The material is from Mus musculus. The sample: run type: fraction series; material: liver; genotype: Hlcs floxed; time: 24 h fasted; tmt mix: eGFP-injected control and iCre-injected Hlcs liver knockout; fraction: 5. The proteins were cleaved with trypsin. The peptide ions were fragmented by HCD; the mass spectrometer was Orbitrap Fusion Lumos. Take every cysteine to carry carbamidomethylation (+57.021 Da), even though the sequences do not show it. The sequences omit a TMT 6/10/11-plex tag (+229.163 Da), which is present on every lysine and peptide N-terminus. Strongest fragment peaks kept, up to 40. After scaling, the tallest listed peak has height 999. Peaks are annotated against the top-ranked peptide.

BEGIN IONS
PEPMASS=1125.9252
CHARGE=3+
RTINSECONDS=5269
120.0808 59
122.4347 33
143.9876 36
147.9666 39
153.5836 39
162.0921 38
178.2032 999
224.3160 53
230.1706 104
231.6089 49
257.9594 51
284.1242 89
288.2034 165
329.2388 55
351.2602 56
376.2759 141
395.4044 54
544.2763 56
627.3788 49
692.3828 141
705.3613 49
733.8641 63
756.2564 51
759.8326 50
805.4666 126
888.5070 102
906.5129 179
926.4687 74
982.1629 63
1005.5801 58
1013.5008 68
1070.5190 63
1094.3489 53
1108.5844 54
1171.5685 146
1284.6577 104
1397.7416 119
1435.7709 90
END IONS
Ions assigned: imm(F) (120.0808); cleaved tag (230.1706); int(PGE) (284.1242); y2 (288.2034); b1 (329.2388); int(PGEFL) (544.2763); b4 (692.3828); b5 (805.4666); b6-H2O (888.5070); b6 (906.5129); y8 (926.4687); b7 (1005.5801); y9 (1013.5008); y10 (1070.5190); y11 (1171.5685); y12 (1284.6577); y13 (1397.7416); b11 (1435.7709)
Ranked matches: {"VYAELTVSQQSPGEFLLITGSGSELHDLR": "90%"}
Modifications: only the fixed ones
Error: -0.7 ppm
Bond coverage: 13 of 28
Observed mass: 3374.754 Da
Order taken from the database: Y2-E4, S8-S11, P12-L16, G22-D27, L28-R29